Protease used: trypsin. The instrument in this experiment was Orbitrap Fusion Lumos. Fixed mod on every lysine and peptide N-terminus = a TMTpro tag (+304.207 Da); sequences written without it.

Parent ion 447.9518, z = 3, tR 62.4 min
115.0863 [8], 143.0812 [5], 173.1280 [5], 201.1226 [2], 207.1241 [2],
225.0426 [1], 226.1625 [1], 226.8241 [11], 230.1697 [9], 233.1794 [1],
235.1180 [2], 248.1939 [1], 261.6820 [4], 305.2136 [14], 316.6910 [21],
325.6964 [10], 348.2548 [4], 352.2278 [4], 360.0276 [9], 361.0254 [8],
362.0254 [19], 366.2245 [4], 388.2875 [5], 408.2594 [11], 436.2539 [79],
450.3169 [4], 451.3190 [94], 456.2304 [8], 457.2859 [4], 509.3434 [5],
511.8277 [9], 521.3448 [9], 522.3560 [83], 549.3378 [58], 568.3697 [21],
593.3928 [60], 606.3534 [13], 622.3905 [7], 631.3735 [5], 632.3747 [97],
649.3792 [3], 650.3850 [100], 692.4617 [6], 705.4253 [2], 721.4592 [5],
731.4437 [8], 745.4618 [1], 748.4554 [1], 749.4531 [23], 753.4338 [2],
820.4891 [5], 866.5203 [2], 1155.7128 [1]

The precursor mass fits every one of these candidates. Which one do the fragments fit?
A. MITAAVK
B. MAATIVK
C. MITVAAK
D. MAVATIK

MITVAAK, listed as C.

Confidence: near certain
Ions assigned:
451.32,y1 +K
226.16,y1²⁺
522.36,y2 +A
261.68,y2²⁺
593.39,y3 +A
692.46,y4 +V
436.25,b1 +M
549.34,b2 +I
650.39,b3 +T
749.45,b4 +V
820.49,b5 +A
632.37,b3-H2O
731.44,b4-H2O
408.26,a1
521.34,a2
622.39,a3
721.46,a4
115.09,int(AA-CO)
143.08,int(AA)
173.13,int(TV-CO)
201.12,int(TV)
305.21,intact tag